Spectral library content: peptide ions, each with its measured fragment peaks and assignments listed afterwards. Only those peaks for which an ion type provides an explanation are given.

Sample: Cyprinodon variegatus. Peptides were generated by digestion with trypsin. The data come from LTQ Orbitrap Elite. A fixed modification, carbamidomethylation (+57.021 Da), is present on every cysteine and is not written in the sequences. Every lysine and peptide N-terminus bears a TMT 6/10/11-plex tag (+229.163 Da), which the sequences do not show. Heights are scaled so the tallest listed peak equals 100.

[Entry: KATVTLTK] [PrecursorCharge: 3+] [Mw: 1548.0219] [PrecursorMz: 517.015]
No.,m/z,Rel. Int.,assignment
1,230.1702,91,intact tag
2,358.2651,3,y1-H2O
3,371.2539,3,b3-H2O++
4,376.2756,33,y1
5,477.3229,36,y2
6,527.8525,3,b6-H2O++
7,559.4326,16,a1
8,573.3865,4,y3-NH3
9,587.4258,22,b1
10,590.4069,21,y3
11,630.4694,23,a2
12,658.4667,28,b2
13,673.4464,6,y4-H2O
14,691.4545,32,y4
15,731.5128,45,a3
16,759.5132,68,b3
17,790.5234,11,y5
18,830.5816,45,a4
19,858.5775,46,b4
20,891.5677,10,y6
21,941.6096,16,b5-H2O
22,959.6293,77,b5
23,962.6056,10,y7
24,1044.7184,10,a6
25,1072.7125,15,b6
26,1173.7554,7,b7
27,1549.0266,100,precursor
Confidence: 99%

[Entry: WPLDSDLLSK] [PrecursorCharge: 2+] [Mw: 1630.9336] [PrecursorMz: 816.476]
No.,m/z,Rel. Int.,assignment
1,159.0922,2,imm(W)
2,230.1703,100,intact tag
3,318.0942,1,int. DSD
4,326.1711,5,int. PLD
5,376.2755,11,y1
6,388.2553,21,a1
7,413.2036,2,int. PLDS
8,416.2496,21,b1
9,431.1774,3,int. LDSD
10,463.3086,12,y2
11,528.2299,13,int. PLDSD
12,576.3935,7,y3
13,626.3881,1,b3
14,641.3108,2,int. PLDSDL
15,689.4767,11,y4
16,741.4126,5,b4
17,804.5016,3,y5
18,891.5332,8,y6
19,943.4725,10,b6
20,1006.5593,5,y7
21,1056.5618,1,b7
22,1216.6986,16,y9
23,1631.9309,4,precursor
Confidence: 99%

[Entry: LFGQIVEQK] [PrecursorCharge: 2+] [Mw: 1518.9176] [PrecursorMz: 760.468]
No.,m/z,Rel. Int.,assignment
1,230.1705,100,intact tag
2,315.2590,15,a1
3,333.1559,12,int. FGQ
4,343.2544,25,b1
5,376.2748,10,y1
6,490.3223,12,b2
7,504.3337,14,y2
8,547.3460,16,b3
9,633.3769,22,y3
10,647.4083,11,a4
11,675.4034,38,b4
12,732.4448,13,y4
13,788.4860,13,b5
14,887.5494,14,b6
Confidence: 99%

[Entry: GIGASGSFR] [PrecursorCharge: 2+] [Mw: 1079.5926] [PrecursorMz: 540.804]
No.,m/z,Rel. Int.,assignment
1,120.0809,44,imm(F)
2,158.0926,15,y1-NH3
3,175.1189,51,y1
4,230.1705,46,intact tag
5,259.1975,5,a1
6,287.1923,22,b1
7,305.1613,21,y2-NH3
8,322.1878,8,y2
9,372.2814,17,a2
10,400.2770,14,b2
11,449.2144,10,y4-NH3
12,457.2977,20,b3
13,500.3402,9,a4
14,528.3353,28,b4
15,615.3700,9,b5
16,672.3885,25,b6
17,681.3333,19,y7
18,731.4257,24,a7
19,759.4184,17,b7
20,1080.5997,100,precursor
Confidence: 99%